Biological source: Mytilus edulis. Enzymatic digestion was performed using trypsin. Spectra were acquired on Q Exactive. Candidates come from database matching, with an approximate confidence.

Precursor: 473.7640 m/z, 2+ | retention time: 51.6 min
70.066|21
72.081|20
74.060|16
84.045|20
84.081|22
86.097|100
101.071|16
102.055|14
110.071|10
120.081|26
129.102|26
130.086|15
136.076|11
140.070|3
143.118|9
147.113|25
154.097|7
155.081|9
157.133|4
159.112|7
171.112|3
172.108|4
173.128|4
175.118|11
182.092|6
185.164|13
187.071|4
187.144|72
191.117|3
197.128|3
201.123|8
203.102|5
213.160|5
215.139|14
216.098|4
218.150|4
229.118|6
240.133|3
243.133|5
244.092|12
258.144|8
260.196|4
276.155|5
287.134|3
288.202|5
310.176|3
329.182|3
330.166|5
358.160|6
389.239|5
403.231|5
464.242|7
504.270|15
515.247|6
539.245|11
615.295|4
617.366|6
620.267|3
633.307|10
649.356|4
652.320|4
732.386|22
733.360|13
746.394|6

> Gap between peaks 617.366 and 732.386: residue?
Between the peaks lies a gap of 115.020, matching aspartate (D), for which the residue mass is 115.027.

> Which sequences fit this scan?
TLDLTNAAK
Estimated confidence: 0.99

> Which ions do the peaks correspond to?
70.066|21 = none
72.081|20 = none
74.060|16 = a1
84.045|20 = none
84.081|22 = imm K-NH3
86.097|100 = imm L/I
101.071|16 = none
102.055|14 = none
110.071|10 = none
120.081|26 = none
129.102|26 = y1-H2O
130.086|15 = y1-NH3
136.076|11 = none
140.070|3 = none
143.118|9 = none
147.113|25 = y1
154.097|7 = none
155.081|9 = none
157.133|4 = none
159.112|7 = none
171.112|3 = none
172.108|4 = none
173.128|4 = none
175.118|11 = none
182.092|6 = none
185.164|13 = none
187.071|4 = none
187.144|72 = a2
191.117|3 = none
197.128|3 = b2-H2O
201.123|8 = y2-NH3
203.102|5 = none
213.160|5 = none
215.139|14 = b2
216.098|4 = int(TN)
218.150|4 = y2
229.118|6 = int(LD)
240.133|3 = none
243.133|5 = none
244.092|12 = none
258.144|8 = none
260.196|4 = none
276.155|5 = none
287.134|3 = int(TNA)
288.202|5 = none
310.176|3 = none
329.182|3 = int(LTN)
330.166|5 = b3
358.160|6 = none
389.239|5 = none
403.231|5 = y4
464.242|7 = none
504.270|15 = none
515.247|6 = none
539.245|11 = none
615.295|4 = none
617.366|6 = y6
620.267|3 = none
633.307|10 = none
649.356|4 = none
652.320|4 = none
732.386|22 = y7
733.360|13 = none
746.394|6 = none

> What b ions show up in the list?
b2 and b3.

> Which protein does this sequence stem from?
Tubulin polymerization-promoting protein family member 3 (MEDL_2825, A0A8S3PTW7), residues 89 to 97 (other genes whose proteins hold it: 1).